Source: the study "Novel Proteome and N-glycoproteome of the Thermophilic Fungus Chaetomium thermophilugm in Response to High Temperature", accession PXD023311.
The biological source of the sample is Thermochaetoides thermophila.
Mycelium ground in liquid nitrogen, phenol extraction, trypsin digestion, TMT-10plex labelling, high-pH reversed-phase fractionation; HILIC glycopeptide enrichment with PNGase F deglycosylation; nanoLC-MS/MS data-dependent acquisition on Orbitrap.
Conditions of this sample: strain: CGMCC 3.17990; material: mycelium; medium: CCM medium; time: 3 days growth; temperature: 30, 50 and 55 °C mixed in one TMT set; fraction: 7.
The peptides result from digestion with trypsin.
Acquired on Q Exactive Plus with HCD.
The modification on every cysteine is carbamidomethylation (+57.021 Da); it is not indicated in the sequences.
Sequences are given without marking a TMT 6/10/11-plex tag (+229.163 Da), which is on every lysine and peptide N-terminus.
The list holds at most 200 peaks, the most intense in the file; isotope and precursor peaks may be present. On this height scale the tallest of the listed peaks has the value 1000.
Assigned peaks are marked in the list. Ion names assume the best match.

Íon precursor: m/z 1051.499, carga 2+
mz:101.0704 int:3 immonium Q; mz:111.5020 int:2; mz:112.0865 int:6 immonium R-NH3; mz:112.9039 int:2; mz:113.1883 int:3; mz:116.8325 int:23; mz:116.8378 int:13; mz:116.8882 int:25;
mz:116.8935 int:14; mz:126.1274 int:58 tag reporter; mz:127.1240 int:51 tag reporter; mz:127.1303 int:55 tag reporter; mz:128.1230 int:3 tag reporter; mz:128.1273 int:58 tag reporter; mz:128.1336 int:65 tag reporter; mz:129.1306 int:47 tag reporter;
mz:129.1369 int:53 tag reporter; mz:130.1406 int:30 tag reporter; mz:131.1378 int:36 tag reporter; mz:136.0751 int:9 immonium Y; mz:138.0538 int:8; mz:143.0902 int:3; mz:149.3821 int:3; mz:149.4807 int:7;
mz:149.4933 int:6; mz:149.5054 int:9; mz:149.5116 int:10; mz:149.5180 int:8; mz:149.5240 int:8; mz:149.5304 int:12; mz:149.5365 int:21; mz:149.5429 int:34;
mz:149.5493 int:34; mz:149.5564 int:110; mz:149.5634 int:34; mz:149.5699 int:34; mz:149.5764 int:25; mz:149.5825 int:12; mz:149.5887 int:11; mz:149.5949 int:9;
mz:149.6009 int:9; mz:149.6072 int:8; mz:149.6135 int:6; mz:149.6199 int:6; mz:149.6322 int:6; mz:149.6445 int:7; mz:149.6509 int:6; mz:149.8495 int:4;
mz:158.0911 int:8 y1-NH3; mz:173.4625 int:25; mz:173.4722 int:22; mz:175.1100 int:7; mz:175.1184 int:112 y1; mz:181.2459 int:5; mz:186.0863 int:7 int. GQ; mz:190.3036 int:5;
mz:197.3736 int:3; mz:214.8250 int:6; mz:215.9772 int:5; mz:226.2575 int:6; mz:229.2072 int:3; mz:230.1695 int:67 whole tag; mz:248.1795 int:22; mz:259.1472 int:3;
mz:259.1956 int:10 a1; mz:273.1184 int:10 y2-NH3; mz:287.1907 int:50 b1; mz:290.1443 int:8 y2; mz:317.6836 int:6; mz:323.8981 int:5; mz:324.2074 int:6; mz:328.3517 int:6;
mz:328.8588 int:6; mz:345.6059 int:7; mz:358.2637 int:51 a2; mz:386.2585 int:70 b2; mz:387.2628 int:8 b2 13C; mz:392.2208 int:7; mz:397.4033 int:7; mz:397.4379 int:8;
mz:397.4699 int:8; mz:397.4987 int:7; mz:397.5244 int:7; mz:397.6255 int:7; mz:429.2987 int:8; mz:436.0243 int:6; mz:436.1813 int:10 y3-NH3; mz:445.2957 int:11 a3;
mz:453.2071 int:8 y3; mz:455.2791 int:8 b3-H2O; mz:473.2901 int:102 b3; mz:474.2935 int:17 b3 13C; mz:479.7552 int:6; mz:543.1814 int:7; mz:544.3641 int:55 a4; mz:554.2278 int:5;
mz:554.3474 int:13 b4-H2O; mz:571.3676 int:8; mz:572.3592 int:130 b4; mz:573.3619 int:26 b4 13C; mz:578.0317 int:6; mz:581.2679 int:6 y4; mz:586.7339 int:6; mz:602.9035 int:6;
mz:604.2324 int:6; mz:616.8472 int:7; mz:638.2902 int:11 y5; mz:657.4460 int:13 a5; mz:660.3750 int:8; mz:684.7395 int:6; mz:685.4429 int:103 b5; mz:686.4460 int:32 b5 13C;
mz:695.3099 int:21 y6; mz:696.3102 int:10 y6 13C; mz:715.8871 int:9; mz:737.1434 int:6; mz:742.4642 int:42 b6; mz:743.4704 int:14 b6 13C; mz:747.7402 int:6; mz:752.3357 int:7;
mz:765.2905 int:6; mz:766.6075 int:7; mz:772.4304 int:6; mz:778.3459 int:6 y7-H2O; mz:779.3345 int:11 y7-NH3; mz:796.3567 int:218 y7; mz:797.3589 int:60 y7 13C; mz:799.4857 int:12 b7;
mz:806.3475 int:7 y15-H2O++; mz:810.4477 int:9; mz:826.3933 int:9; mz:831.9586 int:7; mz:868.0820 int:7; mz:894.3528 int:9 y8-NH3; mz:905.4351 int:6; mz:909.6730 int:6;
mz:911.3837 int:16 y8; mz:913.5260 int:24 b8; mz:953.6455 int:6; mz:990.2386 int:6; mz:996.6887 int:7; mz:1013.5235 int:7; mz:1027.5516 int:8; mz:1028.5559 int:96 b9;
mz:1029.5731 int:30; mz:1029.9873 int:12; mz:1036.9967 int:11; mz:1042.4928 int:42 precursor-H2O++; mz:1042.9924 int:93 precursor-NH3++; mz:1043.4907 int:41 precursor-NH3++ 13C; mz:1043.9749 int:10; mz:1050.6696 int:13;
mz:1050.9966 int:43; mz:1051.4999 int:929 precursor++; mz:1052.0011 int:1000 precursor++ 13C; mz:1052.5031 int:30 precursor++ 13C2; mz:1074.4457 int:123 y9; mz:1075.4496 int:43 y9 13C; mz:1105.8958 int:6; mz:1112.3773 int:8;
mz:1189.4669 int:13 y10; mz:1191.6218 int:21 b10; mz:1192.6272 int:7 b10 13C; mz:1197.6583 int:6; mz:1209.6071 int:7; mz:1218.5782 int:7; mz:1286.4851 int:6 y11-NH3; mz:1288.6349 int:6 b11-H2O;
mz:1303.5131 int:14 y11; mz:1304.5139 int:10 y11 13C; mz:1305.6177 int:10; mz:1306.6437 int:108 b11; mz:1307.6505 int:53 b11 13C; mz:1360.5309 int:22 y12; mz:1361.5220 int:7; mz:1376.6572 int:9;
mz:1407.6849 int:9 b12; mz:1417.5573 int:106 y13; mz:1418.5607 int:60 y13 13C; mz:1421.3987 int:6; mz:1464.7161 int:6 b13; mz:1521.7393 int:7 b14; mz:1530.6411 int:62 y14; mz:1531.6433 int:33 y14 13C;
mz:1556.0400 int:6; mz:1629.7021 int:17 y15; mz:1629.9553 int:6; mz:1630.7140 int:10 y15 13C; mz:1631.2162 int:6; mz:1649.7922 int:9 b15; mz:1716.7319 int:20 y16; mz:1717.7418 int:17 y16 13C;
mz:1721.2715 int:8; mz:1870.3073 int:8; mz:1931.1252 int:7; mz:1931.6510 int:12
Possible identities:
* GVSVLGGNDYDTGGQYDR	confident
Modified residues: only the fixed ones; Formula: C86[13C]4H137N24[15N]O33; Bond coverage: 17 of 17; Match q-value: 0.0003; Protein's organism: Chaetomium thermophilum; Observed mass: 2100.983 Da; Residues the ladder does not order: none